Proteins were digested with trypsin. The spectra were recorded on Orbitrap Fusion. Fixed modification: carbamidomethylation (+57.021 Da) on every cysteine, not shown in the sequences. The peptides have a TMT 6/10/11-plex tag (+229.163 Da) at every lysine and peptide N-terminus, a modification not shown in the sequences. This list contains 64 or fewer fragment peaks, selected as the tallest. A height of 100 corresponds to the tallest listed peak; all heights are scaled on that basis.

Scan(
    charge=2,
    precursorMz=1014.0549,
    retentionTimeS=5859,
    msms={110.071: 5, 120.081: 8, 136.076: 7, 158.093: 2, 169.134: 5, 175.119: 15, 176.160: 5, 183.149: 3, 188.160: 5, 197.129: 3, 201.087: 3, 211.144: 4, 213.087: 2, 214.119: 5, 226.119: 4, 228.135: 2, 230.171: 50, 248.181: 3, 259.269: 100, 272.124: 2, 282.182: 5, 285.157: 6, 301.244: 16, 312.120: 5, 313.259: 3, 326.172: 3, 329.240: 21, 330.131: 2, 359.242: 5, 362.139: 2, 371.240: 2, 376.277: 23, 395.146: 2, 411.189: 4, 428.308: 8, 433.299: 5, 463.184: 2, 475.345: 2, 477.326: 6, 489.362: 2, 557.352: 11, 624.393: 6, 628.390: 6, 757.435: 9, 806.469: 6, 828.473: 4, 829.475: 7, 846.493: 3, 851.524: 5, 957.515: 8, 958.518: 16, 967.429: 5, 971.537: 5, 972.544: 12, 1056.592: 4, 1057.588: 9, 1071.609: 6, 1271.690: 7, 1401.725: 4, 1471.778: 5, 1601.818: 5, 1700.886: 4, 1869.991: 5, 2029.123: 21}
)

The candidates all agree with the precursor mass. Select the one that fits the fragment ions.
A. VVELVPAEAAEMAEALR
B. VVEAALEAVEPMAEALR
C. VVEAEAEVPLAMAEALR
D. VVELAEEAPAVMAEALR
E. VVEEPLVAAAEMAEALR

Option: C; peptide: VVEAEAEVPLAMAEALR. Matched b and y ion counts: 5 for A, 6 for B, 11 for C, 6 for D and 5 for E.

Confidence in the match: 99%
Identified fragments: y1 = 175.119; y3 = 359.242; y9 = 971.537; b1 = 329.240; b2 = 428.308; b3 = 557.352; b4 = 628.390; b5 = 757.435; b6 = 828.473; b7 = 957.515; b8 = 1056.592; y1-NH3 = 158.093; a1 = 301.244; AEA internal = 272.124; PLA internal = 282.182; EAE-H2O internal = 312.120; EVP internal = 326.172; EAE internal = 330.131; whole tag = 230.171